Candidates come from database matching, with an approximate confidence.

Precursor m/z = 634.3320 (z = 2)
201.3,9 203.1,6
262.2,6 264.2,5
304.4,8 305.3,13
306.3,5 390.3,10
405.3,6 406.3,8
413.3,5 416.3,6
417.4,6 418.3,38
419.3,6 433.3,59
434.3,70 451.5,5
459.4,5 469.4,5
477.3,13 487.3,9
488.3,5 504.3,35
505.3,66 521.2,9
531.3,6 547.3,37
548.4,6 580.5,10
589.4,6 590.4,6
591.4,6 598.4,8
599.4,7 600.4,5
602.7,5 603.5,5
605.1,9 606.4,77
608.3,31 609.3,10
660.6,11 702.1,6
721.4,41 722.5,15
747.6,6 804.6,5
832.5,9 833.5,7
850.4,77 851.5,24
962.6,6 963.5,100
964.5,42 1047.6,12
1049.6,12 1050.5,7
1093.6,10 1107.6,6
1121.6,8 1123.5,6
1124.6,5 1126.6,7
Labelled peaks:
ion	m/z
y_4	521.2
y_5	608.3
y_6	721.4
y_7	850.4
b_1	418.3
b_2	547.3
b_3	660.6
b_4	747.6
b_5	804.6
b_7	1093.6
y_4-NH3	504.3
y_5-H2O	590.4
y_7-H2O	832.5
a_1	390.3
b_1 iso1	419.3
b_2 iso1	548.4
y_5 iso1	609.3
y_6 iso1	722.5
y_7 iso1	851.5
Putative peptide: (+304.21)-IELSGC(+57.02)ER
Confidence in the match: 0.99
Runners-up: none
Mods: an iTRAQ 8-plex tag on the N-terminus and carbamidomethylation on C6 | Chemical formula: C45[13C]7H90N15[15N]O18S | Theoretical neutral mass: 1266.6545 Da | Precursor mass error: -4.0 ppm | Matched intensity: 36% | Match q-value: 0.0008 | From protein: Methylated-DNA--protein-cysteine methyltransferase (Mgmt, P24528) | Position in protein: 19-26 | Neutral mass: 1266.649 Da

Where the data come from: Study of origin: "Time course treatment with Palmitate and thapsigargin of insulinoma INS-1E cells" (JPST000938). Species sampled: Rattus rattus. The sample: material: INS-1E insulinoma cells; strain: INS-1E. The protease here was trypsin. The instrument was LTQ Orbitrap Velos, and the fragmentation method was CID. Fragment m/z values are accurate only to about 0.5.